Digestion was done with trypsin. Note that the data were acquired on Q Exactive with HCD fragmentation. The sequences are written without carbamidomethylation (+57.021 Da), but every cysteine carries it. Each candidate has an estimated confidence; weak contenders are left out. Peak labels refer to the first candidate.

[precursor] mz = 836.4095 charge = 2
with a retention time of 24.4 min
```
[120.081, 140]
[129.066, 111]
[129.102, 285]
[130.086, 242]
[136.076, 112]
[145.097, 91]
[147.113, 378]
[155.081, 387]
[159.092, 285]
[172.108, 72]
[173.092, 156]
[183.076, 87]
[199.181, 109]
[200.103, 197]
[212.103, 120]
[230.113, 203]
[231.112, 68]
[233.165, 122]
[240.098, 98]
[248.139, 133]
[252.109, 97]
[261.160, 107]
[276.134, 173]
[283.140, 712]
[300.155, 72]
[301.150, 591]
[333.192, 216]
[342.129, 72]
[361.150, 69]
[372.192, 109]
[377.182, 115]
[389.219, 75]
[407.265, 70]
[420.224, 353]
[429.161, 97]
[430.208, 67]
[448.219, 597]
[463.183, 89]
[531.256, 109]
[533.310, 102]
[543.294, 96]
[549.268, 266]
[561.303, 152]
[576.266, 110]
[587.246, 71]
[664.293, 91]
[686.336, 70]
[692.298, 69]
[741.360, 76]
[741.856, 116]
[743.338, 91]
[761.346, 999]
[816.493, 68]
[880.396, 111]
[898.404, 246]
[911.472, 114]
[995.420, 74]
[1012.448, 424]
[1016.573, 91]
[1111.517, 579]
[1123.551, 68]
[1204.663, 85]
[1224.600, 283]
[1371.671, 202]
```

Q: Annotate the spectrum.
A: 147.11 -> y1 +K, 333.19 -> y2 +W, 420.22 -> y3 +S, 549.27 -> y4 +E, 664.29 -> y5 +D, 761.35 -> y6 +P, 898.40 -> y7 +H, 1012.45 -> y8 +N, 1111.52 -> y9 +V, 1224.60 -> y10 +I, 1371.67 -> y11 +F, 686.34 -> y11(2+), 173.09 -> b2 +AT, 301.15 -> b3 +Q, 448.22 -> b4 +F, 561.30 -> b5 +I, 911.47 -> b8 +VNH, 1123.55 -> b10 +PD, 129.10 -> y1-H2O, 130.09 -> y1-NH3, 531.26 -> y4-H2O, 743.34 -> y6-H2O, 880.40 -> y7-H2O, 995.42 -> y8-NH3, 741.36 -> y12-H2O(2+), 741.86 -> y12-NH3(2+), 155.08 -> b2-H2O, 283.14 -> b3-H2O, 430.21 -> b4-H2O, 543.29 -> b5-H2O, 145.10 -> a2, 533.31 -> a5, 212.10 -> internal TQ-H2O, 230.11 -> internal TQ, 233.17 -> internal FI-CO, 248.14 -> internal QF-CO, 252.11 -> internal NH, 261.16 -> internal FI, 276.13 -> internal QF, 342.13 -> internal PDE, 377.18 -> internal TQF, 389.22 -> internal QFI, 429.16 -> internal PDES, 120.08 -> immonium F, 159.09 -> immonium W

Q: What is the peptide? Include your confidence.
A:
1) ATQFIVNHPDESWK, probability 0.99

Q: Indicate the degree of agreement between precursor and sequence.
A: From the calculated m/z, 836.4099, an error of -0.5 ppm follows.

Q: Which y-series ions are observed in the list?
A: y1, y2, y3, y4, y5, y6, y7, y8, y9, y10 and y11.

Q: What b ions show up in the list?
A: b2, b3, b4, b5, b8 and b10.